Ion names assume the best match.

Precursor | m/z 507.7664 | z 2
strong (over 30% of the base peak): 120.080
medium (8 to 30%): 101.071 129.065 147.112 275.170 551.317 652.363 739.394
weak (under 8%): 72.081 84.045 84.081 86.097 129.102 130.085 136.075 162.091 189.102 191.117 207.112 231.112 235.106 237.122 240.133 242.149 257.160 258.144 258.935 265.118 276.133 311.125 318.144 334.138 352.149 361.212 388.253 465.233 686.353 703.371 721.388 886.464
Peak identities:
m/z 147.112: y1
m/z 275.170: y2
m/z 388.253: y3
m/z 551.317: y4
m/z 652.363: y5
m/z 739.394: y6
m/z 886.464: y7
m/z 129.065: b2
m/z 276.133: b3
m/z 129.102: y1-H2O
m/z 130.085: y1-NH3
m/z 257.160: y2-H2O
m/z 258.144: y2-NH3
m/z 721.388: y6-H2O
m/z 101.071: a2
m/z 207.112: internal FS-CO
m/z 235.106: internal FS
m/z 237.122: internal TY-CO
m/z 242.149: internal IQ
m/z 265.118: internal TY
m/z 334.138: internal STY-H2O
m/z 352.149: internal STY
m/z 465.233: internal STYI
m/z 84.045: immonium Q-NH3
m/z 84.081: immonium K-NH3
m/z 86.097: immonium L/I
m/z 120.080: immonium F
m/z 136.075: immonium Y
Interpretation: GAFSTYIQK, probability 0.99
Theoretical neutral mass: 1013.5182 Da; Mass error: +0.1 ppm; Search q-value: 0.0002; Protein's organism: Saccharomyces cerevisiae; Stretches of unproven order: G1-A2

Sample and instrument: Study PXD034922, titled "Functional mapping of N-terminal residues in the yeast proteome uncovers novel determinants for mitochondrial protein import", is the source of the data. The sample is from Saccharomyces cerevisiae. Sample details: strain: BY4741; material: cells; genotype: MAK3-protein A tagged; treatment: bait Mak3p (NatC); extract: IgG affinity purification of translating ribosomes (sel-TRAP). Digestion enzyme: trypsin. The instrument was Q Exactive, and the fragmentation method was HCD.